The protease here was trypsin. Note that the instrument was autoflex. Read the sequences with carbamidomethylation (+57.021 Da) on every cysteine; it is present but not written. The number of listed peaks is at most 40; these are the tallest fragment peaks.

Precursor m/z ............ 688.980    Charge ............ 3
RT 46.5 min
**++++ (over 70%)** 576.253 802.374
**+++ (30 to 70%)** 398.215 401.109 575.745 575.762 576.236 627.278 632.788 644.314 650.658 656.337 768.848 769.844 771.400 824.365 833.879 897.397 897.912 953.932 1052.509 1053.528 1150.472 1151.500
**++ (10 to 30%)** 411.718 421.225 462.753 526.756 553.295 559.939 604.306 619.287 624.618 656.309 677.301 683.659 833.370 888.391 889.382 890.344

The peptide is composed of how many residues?
It contains 17 residues.

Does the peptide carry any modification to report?
Yep: phosphorylation on S11.

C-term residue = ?
Lysine [K].

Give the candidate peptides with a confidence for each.
ASIQECILPDS(+79.97)PLYHNK
ID confidence: 0.99
Not ruled out: none in contention

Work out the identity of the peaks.
398.215 is y3, 526.756 is y9-98^2, 575.745 is y9^2, 656.337 is prec-98^3, 768.848 is y12^2, 771.400 is y6, 802.374 is b7, 824.365 is y13-18^2, 833.370 is y13^2, 888.391 is y14-18^2, 897.397 is y14^2, 953.932 is y15^2, 1052.509 is y9-98, 1150.472 is y9

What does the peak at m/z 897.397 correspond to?
The peak at m/z 897.397 is assigned to y14^2, which represents the last 14 residues (QECILPDSPLYHNK), charge 2+.

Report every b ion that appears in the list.
b7.

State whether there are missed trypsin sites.
Zero missed sites.